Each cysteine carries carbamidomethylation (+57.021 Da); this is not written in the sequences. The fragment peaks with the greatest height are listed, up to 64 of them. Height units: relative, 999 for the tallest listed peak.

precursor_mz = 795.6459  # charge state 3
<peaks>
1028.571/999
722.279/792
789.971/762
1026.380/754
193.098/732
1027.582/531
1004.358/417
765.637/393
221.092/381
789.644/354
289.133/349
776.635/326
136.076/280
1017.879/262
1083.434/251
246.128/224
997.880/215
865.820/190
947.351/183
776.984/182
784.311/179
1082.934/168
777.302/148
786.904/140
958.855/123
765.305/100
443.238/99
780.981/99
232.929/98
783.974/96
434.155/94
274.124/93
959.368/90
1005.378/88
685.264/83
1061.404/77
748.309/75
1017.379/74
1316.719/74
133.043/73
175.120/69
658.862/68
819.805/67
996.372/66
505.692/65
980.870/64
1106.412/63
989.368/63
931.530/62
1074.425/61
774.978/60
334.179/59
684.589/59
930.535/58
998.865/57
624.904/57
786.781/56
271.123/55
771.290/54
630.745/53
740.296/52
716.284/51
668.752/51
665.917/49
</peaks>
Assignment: unassigned
Precursor neutral mass: 2383.916 Da

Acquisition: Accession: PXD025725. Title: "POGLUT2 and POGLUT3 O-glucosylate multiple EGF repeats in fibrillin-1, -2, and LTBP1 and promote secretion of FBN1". Species of origin: Homo sapiens. Sample details: strain: HEK293T; material: recombinant protein purified from conditioned medium; genotype: wild type; protein: FBN2 N-terminal fragment. Proteins were proteolysed with trypsin. Peptides were fragmented with HCD and the spectra were recorded on Q Exactive.